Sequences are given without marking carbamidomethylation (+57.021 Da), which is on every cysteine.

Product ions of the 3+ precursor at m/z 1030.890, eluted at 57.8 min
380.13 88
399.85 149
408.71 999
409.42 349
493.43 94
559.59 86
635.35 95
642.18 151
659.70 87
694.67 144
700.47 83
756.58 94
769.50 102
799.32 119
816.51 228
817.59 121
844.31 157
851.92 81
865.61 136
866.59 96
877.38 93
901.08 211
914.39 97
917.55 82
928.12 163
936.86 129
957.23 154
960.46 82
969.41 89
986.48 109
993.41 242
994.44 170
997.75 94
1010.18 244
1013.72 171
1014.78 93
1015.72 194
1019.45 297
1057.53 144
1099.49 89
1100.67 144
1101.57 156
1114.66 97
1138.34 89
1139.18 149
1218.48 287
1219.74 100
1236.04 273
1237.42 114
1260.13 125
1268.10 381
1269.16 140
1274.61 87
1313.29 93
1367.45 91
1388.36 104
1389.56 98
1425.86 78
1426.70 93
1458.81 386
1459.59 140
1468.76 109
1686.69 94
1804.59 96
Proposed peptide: AVQTRPVLQPQPGSLNSSIWDGSEVLRR
Chance of being right: 0.99
Also possible: nothing close
Calculated mass: 3089.6370 Da
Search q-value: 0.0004
From protein: Protein PAT1 homolog 1 (PATL1, Q86TB9)
Order not shown by the fragments: A1-R5, V7-Q9, P10-Q11, P12-S14, L15-N16, S17-D21, S23-E24, V25-R27
Labelled peaks:
408.71,y7²⁺
1458.81,b27²⁺
1268.10,y23²⁺
1218.48,b11
993.41,b9
816.51,y14²⁺
994.44,b9 isotope
844.31,b16²⁺
936.86,y17²⁺
1219.74,y22²⁺
1686.69,b16
1138.34,b21²⁺
380.13,y6²⁺
1274.61,b24²⁺

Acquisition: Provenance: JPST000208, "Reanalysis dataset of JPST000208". Origin (species): Homo sapiens. Recorded for this sample: material: cultured cells; health: colorectal cancer; mixed cell lines: SW480 (non-metastatic) and SW620 (metastatic). Protease for the digest: trypsin. Acquisition was done on LTQ Orbitrap Velos. Fragment masses are of low resolution, good to about 0.5 m/z.